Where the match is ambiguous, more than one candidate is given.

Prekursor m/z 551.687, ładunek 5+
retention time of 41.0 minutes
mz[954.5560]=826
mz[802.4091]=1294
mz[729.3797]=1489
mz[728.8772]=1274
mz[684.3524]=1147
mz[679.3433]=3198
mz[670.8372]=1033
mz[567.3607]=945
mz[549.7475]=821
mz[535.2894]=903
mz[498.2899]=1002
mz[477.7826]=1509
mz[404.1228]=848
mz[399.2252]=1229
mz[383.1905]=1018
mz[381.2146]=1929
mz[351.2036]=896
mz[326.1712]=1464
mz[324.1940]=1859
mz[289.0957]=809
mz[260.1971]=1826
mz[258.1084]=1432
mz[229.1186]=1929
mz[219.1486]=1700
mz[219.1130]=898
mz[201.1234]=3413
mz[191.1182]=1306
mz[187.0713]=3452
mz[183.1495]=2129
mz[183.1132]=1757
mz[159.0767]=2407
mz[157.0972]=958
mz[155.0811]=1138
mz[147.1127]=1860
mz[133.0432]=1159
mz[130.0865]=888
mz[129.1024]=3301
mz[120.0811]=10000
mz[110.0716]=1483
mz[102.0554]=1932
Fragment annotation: 120.0811 = immonium F | 187.0713 = int(EG) | 201.1234 = a2 | 129.1024 = y1-18 | 679.3433 = y11(2+) | 159.0767 = int(EG-28) | 102.0554 = a1 | 229.1186 = b2 | 381.2146 = b4-18 | 147.1127 = y1 | 324.1940 = b3-18 | 260.1971 = y2 | 477.7826 = y8(2+) | 729.3797 = y12(2+) 13C | 110.0716 = immonium H | 326.1712 = int(PID) | 258.1084 = int(DAA) | 191.1182 = int(AF-28) | 802.4091 = y13(2+) | 728.8772 = y12(2+) | 399.2252 = b4 | 133.0432 = immonium C(cam) | 684.3524 = b7 | 155.0811 = int(GP) | 670.8372 = y11-17(2+) | 383.1905 = int(VEGP) | 498.2899 = b5 | 157.0972 = int(GV) | 567.3607 = y5 | 535.2894 = y9(2+) | 219.1130 = int(AF) | 130.0865 = y1-17 | 404.1228 = int(C[+57.0215]QD) | 954.5560 = y8 | 289.0957 = int(C[+57.0215]Q)
Rank 1: EVLGVEGPIDAAFVC[+57.0215]QDHHIAHVIK 0.99
Mods: carbamidomethylation on C15
Chemical formula: C123H192N34O36S
Share of listed intensity explained: 90%
Cleavages seen: 12 of 24
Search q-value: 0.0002
Taxon: Salmo salar
Neutral mass: 2753.399 Da
Order not fixed by the main ion series: E1-V2, L3-G4, E6-G7, P8-A12, C15-Q16, H18-I20, A21-V23

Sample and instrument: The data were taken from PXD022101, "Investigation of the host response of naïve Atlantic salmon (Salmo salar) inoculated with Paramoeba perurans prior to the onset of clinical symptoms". Species sampled: Salmo salar. Naive Atlantic salmon were challenged with the amoeba Paramoeba perurans, the cause of amoebic gill disease, and gill and serum were sampled from unchallenged controls and at 2, 3, 4, 7, 9, 11 and 14 days post-inoculation (four fish per timepoint). Label-free proteomics compared each timepoint with naive controls to characterise the early host immune response. This deposit holds serum runs only. Sample details: material: blood serum. Digested with trypsin. Precursors were fragmented using HCD; instrument: Q Exactive.